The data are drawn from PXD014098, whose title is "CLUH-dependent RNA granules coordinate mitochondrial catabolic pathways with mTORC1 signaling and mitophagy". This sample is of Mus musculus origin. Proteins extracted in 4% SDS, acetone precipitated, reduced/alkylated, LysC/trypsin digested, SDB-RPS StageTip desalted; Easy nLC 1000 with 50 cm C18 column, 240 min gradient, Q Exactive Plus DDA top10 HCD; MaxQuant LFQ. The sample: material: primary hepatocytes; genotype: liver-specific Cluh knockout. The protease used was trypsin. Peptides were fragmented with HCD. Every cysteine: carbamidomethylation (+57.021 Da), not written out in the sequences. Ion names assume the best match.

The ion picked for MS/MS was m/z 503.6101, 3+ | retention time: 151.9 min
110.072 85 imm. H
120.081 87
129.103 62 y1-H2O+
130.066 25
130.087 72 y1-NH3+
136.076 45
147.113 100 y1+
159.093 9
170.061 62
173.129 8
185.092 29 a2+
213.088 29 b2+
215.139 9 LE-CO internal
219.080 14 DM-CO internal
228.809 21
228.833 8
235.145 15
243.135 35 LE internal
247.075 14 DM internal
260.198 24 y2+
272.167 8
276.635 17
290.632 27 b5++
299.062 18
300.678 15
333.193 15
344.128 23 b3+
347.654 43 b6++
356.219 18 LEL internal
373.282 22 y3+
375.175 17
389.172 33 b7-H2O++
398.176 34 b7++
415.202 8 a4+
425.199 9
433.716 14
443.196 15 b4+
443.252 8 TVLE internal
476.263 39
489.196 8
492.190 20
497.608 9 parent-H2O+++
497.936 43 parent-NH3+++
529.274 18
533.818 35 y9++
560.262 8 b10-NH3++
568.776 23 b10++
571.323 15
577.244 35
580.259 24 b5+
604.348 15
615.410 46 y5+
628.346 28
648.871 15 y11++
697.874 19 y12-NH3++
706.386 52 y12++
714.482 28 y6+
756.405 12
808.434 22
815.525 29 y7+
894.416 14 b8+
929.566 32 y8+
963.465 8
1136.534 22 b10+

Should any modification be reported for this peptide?
No, none.

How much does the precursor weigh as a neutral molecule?
First m/z − 1.00728, then × 3: 1507.808 Da.

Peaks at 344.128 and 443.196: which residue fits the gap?
The spacing of 99.068 matches valine (V), whose residue mass is 99.068.

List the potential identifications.
PDMVHNTVLELIK (confidence 0.99)

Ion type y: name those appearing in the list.
y1, y2, y3, y5, y6, y7, y8, y9, y11 and y12.

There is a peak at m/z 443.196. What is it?
m/z 443.196 corresponds to b4+, i.e. the first 4 residues (PDMV), charge 1+.